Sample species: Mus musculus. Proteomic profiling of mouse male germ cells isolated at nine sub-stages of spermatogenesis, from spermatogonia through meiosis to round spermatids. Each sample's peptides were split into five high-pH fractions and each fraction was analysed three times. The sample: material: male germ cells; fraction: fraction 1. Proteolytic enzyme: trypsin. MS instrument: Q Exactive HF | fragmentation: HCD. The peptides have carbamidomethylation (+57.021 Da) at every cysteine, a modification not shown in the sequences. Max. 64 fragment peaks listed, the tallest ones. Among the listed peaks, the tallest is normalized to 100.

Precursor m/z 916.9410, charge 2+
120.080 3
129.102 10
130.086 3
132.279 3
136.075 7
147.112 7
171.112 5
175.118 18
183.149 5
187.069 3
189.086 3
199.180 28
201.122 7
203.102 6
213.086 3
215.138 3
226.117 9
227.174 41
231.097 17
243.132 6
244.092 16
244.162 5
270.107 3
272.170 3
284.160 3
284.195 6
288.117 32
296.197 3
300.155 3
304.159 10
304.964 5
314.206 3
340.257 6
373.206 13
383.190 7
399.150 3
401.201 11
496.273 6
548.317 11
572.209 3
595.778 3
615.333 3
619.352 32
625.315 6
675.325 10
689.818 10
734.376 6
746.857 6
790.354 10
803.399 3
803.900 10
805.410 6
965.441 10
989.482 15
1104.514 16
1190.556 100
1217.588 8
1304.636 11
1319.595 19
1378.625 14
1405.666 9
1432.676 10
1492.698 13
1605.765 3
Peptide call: TEGLLEPQCADAPLYR
Match probability: 99%
Modifications: only the fixed ones
Molecular formula: C79H125N21O27S
Monoisotopic mass: 1831.8774 Da
Precursor neutral mass: 1831.867 Da
Peak assignments: 1190.56 is y10, 227.17 is internal-LL, 619.35 is y5, 288.12 is b3, 199.18 is internal-LL-CO, 1319.60 is y11, 175.12 is y1, 231.10 is b2, 373.21 is a4, 548.32 is y4, 401.20 is b4, 965.44 is y8, 1432.68 is y12, 226.12 is internal-PQ, 136.08 is immonium Y, 383.19 is b4-H2O, 243.13 is internal-LE, 496.27 is b5-H2O, 625.32 is b6-H2O, 284.20 is internal-GLL, 734.38 is y6, 203.10 is a2, 805.41 is y7, 171.11 is internal-GL, 215.14 is internal-LE-CO, 595.78 is y10++, 300.16 is internal-EGL, 213.09 is b2-H2O, 270.11 is b3-H2O, 572.21 is internal-PQCAD, 187.07 is internal-EG